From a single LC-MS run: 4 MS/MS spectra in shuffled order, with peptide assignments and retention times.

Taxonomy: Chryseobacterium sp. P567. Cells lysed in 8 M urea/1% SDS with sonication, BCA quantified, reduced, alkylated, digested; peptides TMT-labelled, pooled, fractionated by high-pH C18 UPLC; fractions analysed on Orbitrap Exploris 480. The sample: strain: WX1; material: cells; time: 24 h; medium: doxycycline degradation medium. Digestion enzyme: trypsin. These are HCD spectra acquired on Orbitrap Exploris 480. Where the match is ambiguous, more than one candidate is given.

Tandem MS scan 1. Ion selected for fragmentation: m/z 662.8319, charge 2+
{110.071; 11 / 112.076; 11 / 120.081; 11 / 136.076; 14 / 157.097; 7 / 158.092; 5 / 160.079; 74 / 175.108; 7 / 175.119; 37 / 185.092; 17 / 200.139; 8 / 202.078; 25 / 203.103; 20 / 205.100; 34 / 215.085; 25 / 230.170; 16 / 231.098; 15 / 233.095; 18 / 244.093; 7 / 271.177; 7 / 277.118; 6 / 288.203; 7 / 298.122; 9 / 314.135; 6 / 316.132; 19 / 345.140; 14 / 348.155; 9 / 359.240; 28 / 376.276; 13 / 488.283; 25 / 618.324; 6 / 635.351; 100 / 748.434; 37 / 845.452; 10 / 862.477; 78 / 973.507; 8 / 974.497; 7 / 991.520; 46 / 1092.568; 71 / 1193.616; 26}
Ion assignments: 175.12 (y1 +R) | 288.20 (y2 +I) | 359.24 (y3 +A) | 488.28 (y4 +E) | 635.35 (y5 +F) | 748.43 (y6 +I) | 862.48 (y7 +N) | 991.52 (y8 +E) | 1092.57 (y9 +T) | 1193.62 (y10 +T) | 233.10 (b2 +MT) | 158.09 (y1-NH3) | 271.18 (y2-NH3) | 618.32 (y5-NH3) | 845.45 (y7-NH3) | 973.51 (y8-H2O) | 974.50 (y8-NH3) | 215.09 (b2-H2O) | 316.13 (b3-H2O) | 205.10 (a2) | 175.11 (int(TT-CO)) | 185.09 (int(TT-H2O)) | 203.10 (int(TT)) | 231.10 (int(TE)) | 244.09 (int(EN)) | 277.12 (int(FE)) | 345.14 (int(TEN)) | 348.16 (int(FEA)) | 120.08 (immonium F)
Top candidate: MTTENIFEAIR
Posterior probability: 0.99
Runners-up: nothing close
tR = 34.9 min

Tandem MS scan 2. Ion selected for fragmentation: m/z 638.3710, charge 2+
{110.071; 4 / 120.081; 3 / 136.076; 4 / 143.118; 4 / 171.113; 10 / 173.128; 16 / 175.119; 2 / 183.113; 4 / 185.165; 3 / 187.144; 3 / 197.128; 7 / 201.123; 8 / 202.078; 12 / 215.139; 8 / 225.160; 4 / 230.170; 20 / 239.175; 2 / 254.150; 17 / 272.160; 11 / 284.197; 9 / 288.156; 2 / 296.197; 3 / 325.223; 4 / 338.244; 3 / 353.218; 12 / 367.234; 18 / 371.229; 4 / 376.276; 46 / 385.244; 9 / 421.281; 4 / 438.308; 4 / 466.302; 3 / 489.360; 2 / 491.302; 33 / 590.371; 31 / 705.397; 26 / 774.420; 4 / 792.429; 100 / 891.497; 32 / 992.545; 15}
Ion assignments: 376.28 (y1 +K(+229.16)) | 491.30 (y2 +D) | 590.37 (y3 +V) | 705.40 (y4 +D) | 792.43 (y5 +S) | 891.50 (y6 +V) | 992.55 (y7 +T) | 171.11 (b2 +LG) | 284.20 (b3 +L) | 385.24 (b4 +T) | 774.42 (y5-H2O) | 367.23 (b4-H2O) | 466.30 (b5-H2O) | 143.12 (a2) | 173.13 (int(TV-CO)) | 183.11 (int(TV-H2O)) | 187.14 (int(LT-CO)) | 197.13 (int(LT-H2O)) | 201.12 (int(TV)) | 215.14 (int(LT)) | 254.15 (int(GLT-H2O)) | 272.16 (int(GLT)) | 288.16 (int(TVS)) | 371.23 (int(GLTV)) | 230.17 (tag ion)
Top candidate: LGLTVSDVDK(+229.16)
Posterior probability: 0.99
Runners-up: nothing close
tR = 27.1 min

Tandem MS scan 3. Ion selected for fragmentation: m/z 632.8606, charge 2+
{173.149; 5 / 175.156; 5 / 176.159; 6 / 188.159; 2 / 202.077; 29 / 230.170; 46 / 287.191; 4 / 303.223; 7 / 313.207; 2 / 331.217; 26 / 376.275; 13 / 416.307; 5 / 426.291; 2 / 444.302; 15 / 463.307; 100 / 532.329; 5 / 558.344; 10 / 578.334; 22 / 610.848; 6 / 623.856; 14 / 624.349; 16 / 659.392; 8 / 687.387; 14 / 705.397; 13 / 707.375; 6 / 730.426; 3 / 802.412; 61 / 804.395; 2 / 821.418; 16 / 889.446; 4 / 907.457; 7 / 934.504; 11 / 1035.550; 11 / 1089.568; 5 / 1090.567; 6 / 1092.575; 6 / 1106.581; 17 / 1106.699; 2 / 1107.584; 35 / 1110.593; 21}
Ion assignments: 376.28 (y1 +K(+229.16)) | 463.31 (y2 +S) | 578.33 (y3 +N(+0.98)) | 707.38 (y4 +E) | 821.42 (y5 +N) | 934.50 (y6 +I) | 331.22 (b1 +(+229.16)-T) | 444.30 (b2 +I) | 558.34 (b3 +N) | 687.39 (b4 +E) | 802.41 (b5 +N(+0.98)) | 889.45 (b6 +S) | 804.40 (y5-NH3) | 426.29 (b2-H2O) | 303.22 (a1) | 416.31 (a2) | 659.39 (a4) | 623.86 (p-H2O^2) | 624.35 (p-NH3^2) | 230.17 (tag ion)
Top candidate: (+229.16)-TINEN(+0.98)SK(+229.16)
Posterior probability: 0.99
Runners-up: nothing close
tR = 15.8 min

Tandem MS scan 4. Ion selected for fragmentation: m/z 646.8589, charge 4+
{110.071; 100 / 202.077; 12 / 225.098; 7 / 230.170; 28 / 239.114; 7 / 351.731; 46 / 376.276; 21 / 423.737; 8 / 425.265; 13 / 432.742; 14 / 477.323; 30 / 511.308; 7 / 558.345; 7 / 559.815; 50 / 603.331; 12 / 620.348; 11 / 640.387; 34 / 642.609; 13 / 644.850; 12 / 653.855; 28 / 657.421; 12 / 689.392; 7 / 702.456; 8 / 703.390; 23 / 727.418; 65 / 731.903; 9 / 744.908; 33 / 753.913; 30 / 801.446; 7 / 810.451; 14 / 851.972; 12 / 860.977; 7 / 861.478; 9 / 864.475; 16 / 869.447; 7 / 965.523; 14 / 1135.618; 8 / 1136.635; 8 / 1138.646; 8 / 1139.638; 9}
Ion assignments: 376.28 (y1 +K(+229.16)) | 477.32 (y2 +T) | 640.39 (y3 +Y) | 727.42 (y4 +S) | 864.48 (y5 +H) | 432.74 (y5^2) | 965.52 (y6 +T) | 702.46 (b2 +(+229.16)-K(+229.16)D) | 351.73 (b2^2) | 425.27 (b3^2 +F) | 559.82 (b6^2 +PGN(+0.98)) | 603.33 (b7^2 +S) | 653.86 (b8^2 +T) | 703.39 (b9^2 +V) | 753.91 (b10^2 +T) | 810.45 (b11^2 +L) | 860.98 (b12^2 +T) | 423.74 (y5-H2O^2) | 644.85 (b8-H2O^2) | 744.91 (b10-H2O^2) | 801.45 (b11-H2O^2) | 851.97 (b12-H2O^2) | 642.61 (p-NH3^4) | 225.10 (int(HS)) | 239.11 (int(TH)) | 110.07 (immonium H) | 230.17 (tag ion) | 861.48 (b12^2 13C)
Top candidate: (+229.16)-K(+229.16)DFPGN(+0.98)STVTLTHSYTK(+229.16)
Posterior probability: 0.95
Runners-up: nothing close
tR = 28.8 min